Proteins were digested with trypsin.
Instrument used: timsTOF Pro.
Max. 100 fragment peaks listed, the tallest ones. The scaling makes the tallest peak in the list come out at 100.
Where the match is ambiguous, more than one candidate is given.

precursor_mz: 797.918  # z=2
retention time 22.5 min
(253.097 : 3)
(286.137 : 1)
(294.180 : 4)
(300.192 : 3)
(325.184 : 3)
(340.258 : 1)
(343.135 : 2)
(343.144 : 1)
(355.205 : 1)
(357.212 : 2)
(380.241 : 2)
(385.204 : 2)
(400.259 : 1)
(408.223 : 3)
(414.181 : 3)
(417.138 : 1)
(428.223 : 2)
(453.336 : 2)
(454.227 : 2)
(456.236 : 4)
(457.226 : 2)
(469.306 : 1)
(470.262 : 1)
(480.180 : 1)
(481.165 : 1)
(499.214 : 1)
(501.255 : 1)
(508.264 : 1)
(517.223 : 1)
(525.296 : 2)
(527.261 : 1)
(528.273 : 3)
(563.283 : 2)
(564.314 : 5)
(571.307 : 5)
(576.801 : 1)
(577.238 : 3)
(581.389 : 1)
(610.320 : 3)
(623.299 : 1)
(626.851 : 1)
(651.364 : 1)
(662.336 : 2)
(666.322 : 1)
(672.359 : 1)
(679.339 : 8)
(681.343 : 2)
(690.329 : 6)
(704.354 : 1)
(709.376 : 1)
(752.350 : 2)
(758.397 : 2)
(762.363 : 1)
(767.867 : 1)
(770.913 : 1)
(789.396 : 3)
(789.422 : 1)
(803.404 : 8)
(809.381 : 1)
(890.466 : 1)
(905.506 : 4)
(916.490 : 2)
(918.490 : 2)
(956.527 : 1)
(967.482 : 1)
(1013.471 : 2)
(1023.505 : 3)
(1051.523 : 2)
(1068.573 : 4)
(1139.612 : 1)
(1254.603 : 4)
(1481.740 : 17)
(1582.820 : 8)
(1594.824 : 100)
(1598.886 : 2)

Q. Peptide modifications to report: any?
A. Yes, it carries deamidation on N9.

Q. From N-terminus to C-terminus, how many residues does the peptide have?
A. The peptide has 14 residues.

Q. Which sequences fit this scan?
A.
* LPNMAYIIN[+0.9840]GVNFK	almost certain

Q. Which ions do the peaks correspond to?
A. y2 = 294.18 | y3 = 408.22 | y5 = 564.31 | y6 = 679.34 | y8 = 905.51 | y9 = 1068.57 | y10 = 1139.61 | y13 = 1481.74 | b3 = 325.18 | b4 = 456.24 | b5 = 527.26 | b6 = 690.33 | b7 = 803.40 | b8 = 916.49 | a6 = 662.34 | parent-NH3++ = 789.40 | parent = 1594.82 | int. IN[+0.9840]G = 286.14 | int. PNM = 343.14 | int. IN[+0.9840]GV = 385.20 | int. PNMA = 414.18 | int. PNMAY = 577.24

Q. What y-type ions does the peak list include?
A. y2, y3, y5, y6, y8, y9, y10 and y13.

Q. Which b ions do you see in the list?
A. b3, b4, b5, b6, b7 and b8.

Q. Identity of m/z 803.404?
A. The signal at m/z 803.404 corresponds to b7, namely the first 7 residues (LPNMAYI), charge 1+.